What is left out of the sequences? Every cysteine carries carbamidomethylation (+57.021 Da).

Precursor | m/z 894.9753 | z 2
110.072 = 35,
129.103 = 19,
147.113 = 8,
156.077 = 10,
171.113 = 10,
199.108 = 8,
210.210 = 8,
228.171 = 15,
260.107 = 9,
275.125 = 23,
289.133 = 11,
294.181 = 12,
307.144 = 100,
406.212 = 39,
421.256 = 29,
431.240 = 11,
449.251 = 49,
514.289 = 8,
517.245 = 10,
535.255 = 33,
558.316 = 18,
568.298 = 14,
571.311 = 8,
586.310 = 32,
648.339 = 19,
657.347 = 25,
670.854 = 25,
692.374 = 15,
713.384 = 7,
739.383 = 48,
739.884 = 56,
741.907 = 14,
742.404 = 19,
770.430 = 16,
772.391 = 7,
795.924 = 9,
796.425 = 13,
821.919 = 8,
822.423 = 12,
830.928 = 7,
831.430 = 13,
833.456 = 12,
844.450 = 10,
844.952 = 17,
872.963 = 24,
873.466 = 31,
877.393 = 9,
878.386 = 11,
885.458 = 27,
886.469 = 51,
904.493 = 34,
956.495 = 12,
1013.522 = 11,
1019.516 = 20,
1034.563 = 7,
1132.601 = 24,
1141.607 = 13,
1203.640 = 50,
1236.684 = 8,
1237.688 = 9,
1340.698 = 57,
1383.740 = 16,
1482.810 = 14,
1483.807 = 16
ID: TPLHHAIDAGKIEVCK (confidence 99%)
Modified residues: only the fixed ones
Error: +0.5 ppm
Explained intensity: 88%
Bond coverage: 15 of 15
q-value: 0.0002
Protein match: Myotrophin-like (LOC116307112, A0A6P8J7P5)
Location: 36-51
Order taken from the database: none
Marked peaks:
110.072 = 35 (immonium H),
129.103 = 19 (y1-H2O),
147.113 = 8 (y1),
156.077 = 10 (unassigned),
171.113 = 10 (a2),
199.108 = 8 (b2),
210.210 = 8 (unassigned),
228.171 = 15 (unassigned),
260.107 = 9 (int VC),
275.125 = 23 (int HH),
289.133 = 11 (y2-H2O),
294.181 = 12 (b3-H2O),
307.144 = 100 (y2),
406.212 = 39 (y3),
421.256 = 29 (a4),
431.240 = 11 (b4-H2O),
449.251 = 49 (b4),
514.289 = 8 (unassigned),
517.245 = 10 (y4-H2O),
535.255 = 33 (y4),
558.316 = 18 (a5),
568.298 = 14 (b5-H2O),
571.311 = 8 (b11++),
586.310 = 32 (b5),
648.339 = 19 (y5),
657.347 = 25 (b6),
670.854 = 25 (y12++),
692.374 = 15 (b13++),
713.384 = 7 (unassigned),
739.383 = 48 (y13++),
739.884 = 56 (y13++ isotope),
741.907 = 14 (b14++),
742.404 = 19 (b14++ isotope),
770.430 = 16 (b7),
772.391 = 7 (unassigned),
795.924 = 9 (y14++),
796.425 = 13 (y14++ isotope),
821.919 = 8 (b15++),
822.423 = 12 (b15++ isotope),
830.928 = 7 (unassigned),
831.430 = 13 (unassigned),
833.456 = 12 (y7),
844.450 = 10 (y15++),
844.952 = 17 (y15++ isotope),
872.963 = 24 (unassigned),
873.466 = 31 (unassigned),
877.393 = 9 (unassigned),
878.386 = 11 (unassigned),
885.458 = 27 (b8),
886.469 = 51 (parent-NH3++),
904.493 = 34 (y8),
956.495 = 12 (b9),
1013.522 = 11 (b10),
1019.516 = 20 (y9),
1034.563 = 7 (unassigned),
1132.601 = 24 (y10),
1141.607 = 13 (b11),
1203.640 = 50 (y11),
1236.684 = 8 (b12-H2O),
1237.688 = 9 (b12-H2O isotope),
1340.698 = 57 (y12),
1383.740 = 16 (b13),
1482.810 = 14 (b14),
1483.807 = 16 (b14 isotope)

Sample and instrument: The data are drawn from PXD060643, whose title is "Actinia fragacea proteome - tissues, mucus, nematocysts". Source species: Actinia fragacea. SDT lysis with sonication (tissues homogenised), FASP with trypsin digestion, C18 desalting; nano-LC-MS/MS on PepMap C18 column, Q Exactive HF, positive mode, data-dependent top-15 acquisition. Sample conditions: extract: SDT buffer protein extract, trypsin digest. Protease used: trypsin. Fragment spectra were generated by HCD and measured on Q Exactive HF.